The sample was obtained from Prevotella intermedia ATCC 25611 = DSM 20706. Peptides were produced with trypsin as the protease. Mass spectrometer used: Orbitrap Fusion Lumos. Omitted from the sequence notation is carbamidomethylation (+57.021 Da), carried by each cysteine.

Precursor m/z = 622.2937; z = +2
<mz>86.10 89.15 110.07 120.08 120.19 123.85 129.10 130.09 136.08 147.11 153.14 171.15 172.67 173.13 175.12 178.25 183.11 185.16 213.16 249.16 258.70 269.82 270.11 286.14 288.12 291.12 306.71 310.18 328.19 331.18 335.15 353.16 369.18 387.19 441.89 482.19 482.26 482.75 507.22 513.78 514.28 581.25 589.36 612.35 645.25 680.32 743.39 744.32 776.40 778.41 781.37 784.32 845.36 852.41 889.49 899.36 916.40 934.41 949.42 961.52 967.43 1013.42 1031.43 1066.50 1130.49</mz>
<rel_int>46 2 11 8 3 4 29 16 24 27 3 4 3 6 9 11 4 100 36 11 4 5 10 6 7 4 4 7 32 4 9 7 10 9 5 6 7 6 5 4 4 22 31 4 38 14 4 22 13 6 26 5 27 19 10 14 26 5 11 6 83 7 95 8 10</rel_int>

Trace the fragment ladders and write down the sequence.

The neutral mass of the precursor (m/z 622.2937, 2+) is 1242.573 Da.

Starting from water plus a proton (19.018), the y series reads from the C-terminus:
y1 175.12: +156.10 = R
y2 335.15: +160.03 = C(+57.02)
y3 482.19: +147.04 = M(+15.99)
y4 645.25: +163.06 = Y
y5 744.32: +99.07 = V
y6 845.36: +101.04 = T
y7 916.40: +71.04 = A
y8 1031.43: +115.03 = D
y9 1130.49: +99.06 = V
Going from the last y ion to the whole peptide (MH+): 113.09 = L/I

The b-ion series, read from the N-terminus, with a start of 1.007 (one proton):
b2 213.16: +212.15 = a gap, perhaps L/I + V
b3 328.19: +115.03 = D

For the matched peptide, IVDATVYM(ox)CR, the calculated mass is 1242.574 Da. The steps do not tell L from I, so the letters chosen there are not shown by the ladders.

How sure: 0.99
Explained peaks:
a2: 185.16
y8: 1031.43
y8-64: 967.43
L/I immonium: 86.10
y4: 645.25
b2: 213.16
b3: 328.19
y6: 845.36
y6-64: 781.37
y7: 916.40
Y immonium: 136.08
y4-64: 581.25
y5: 744.32
y7-64: 852.41
y5-64: 680.32
y9: 1130.49
int. DAT-18: 270.11
y2: 335.15
int. VDAT: 387.19
y1: 175.12
y9-64: 1066.50
y8-18: 1013.42
b3-18: 310.18
b5-18: 482.26
int. DAT: 288.12
y3: 482.19
int. VDA: 286.14
y8-18^2: 507.22